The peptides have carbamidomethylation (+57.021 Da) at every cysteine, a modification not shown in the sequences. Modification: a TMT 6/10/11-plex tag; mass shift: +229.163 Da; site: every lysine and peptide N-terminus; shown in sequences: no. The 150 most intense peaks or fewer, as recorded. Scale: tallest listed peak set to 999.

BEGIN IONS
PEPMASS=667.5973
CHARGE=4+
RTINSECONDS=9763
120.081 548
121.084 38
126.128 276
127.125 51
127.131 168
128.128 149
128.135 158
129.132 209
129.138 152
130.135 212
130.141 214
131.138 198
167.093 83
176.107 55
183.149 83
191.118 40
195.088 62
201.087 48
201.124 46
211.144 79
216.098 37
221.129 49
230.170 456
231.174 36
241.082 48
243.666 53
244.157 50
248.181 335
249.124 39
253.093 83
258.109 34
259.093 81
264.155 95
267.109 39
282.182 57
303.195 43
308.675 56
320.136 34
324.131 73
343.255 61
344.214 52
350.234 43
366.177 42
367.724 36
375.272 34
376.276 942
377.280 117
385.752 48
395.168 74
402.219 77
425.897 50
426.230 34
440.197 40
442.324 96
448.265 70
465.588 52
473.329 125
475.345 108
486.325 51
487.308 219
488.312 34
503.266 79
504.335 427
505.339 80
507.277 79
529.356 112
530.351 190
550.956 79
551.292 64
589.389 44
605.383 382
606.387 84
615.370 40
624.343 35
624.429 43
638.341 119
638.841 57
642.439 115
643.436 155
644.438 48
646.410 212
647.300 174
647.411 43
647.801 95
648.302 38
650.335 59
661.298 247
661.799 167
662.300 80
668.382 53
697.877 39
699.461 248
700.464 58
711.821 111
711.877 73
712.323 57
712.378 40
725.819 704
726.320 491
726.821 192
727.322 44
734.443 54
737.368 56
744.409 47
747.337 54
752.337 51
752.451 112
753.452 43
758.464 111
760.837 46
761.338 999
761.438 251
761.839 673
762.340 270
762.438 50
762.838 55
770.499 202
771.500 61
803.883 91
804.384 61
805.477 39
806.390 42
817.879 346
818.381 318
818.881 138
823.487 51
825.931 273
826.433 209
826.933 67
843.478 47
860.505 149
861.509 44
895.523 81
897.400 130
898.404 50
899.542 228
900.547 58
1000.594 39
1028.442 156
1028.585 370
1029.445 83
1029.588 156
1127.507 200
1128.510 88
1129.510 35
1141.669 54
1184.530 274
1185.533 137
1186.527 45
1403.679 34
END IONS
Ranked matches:
- GDTFSCMVGHEALPLAFTQK, almost certain, 99%
PTMs: only the fixed ones | Elemental formula: C113[13C]8H189N27[15N]2O34S2 | Precursor error: -0.0 ppm | Share of listed intensity explained: 64% | Precursor neutral mass: 2666.360 Da | Residues whose order the peaks leave open: G1-D2, P14-L15
Assigned peaks:
120.081,immonium F
121.084,immonium F 13C
126.128,tag reporter
127.125,tag reporter
127.131,tag reporter
128.128,tag reporter
128.135,tag reporter
129.132,tag reporter
129.138,tag reporter
130.135,tag reporter
130.141,tag reporter
131.138,tag reporter
167.093,int. GH-CO
183.149,int. LP-CO
195.088,int. GH
201.087,int. EA
211.144,int. LP
221.129,int. TF-CO
230.170,tag ion
231.174,tag ion 13C
244.157,y2-NH3²⁺
249.124,int. TF
267.109,int. HE
282.182,int. ALP
303.195,y3²⁺
324.131,int. GHE
367.724,y4-H2O²⁺
376.276,y1
377.280,y1 13C
395.168,int. GHEA
402.219,b2
486.325,y2-H2O
487.308,y2-NH3
488.312,y2-NH3 13C
503.266,b3
504.335,y2
505.339,y2 13C
605.383,y3
606.387,y3 13C
650.335,b4
661.298,b10²⁺
661.799,b10²⁺ 13C
662.300,b10²⁺ 13C2
725.819,b11²⁺
726.320,b11²⁺ 13C
726.821,b11²⁺ 13C2
727.322,b11²⁺ 13C3
734.443,y4-H2O
737.368,b5
752.337,b12-H2O²⁺
752.451,y4
753.452,y4 13C
761.338,b12²⁺
761.839,b12²⁺ 13C
762.340,b12²⁺ 13C2
762.838,b12²⁺ 13C3
805.477,y5-H2O
817.879,b13²⁺
818.381,b13²⁺ 13C
818.881,b13²⁺ 13C2
823.487,y5
897.400,b6
898.404,b6 13C
1028.442,b7
1029.445,b7 13C
1127.507,b8
1128.510,b8 13C
1129.510,b8 13C2
1184.530,b9
1185.533,b9 13C
1186.527,b9 13C2

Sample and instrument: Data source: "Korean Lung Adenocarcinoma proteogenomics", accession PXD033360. The biological material was derived from Homo sapiens. Enzyme: trypsin. Note that the data were acquired on Q Exactive with HCD fragmentation.